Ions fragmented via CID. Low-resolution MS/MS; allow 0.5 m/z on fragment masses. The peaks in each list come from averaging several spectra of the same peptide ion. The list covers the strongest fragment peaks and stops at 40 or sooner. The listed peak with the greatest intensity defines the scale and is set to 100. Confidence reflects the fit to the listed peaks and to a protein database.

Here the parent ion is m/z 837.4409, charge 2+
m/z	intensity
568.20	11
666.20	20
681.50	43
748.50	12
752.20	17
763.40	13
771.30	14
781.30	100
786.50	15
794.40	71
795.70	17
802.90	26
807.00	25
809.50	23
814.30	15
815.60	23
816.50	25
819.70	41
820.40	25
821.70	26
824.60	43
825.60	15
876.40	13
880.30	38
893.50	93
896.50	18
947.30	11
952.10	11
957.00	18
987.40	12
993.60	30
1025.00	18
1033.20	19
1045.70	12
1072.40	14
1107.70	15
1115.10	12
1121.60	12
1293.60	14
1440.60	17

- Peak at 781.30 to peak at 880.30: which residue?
  Peak-to-peak difference 99.00; matches valine (V), residue mass 99.07.

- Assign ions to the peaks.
  666.20 y6; 781.30 y7 +D; 880.30 y8 +V; 993.60 y9 +L; 568.20 b5; 681.50 b6 +L; 794.40 b7 +L; 893.50 b8 +V; 1121.60 b10 +DL; 1293.60 b12 +DG; 1440.60 b13 +F; 763.40 y7-H2O; 876.40 b8-NH3

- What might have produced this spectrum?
  - Q(-17.03)TLNQLLVDLDGFSK [99%]

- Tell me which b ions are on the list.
  b5, b6, b7, b8, b10, b12 and b13.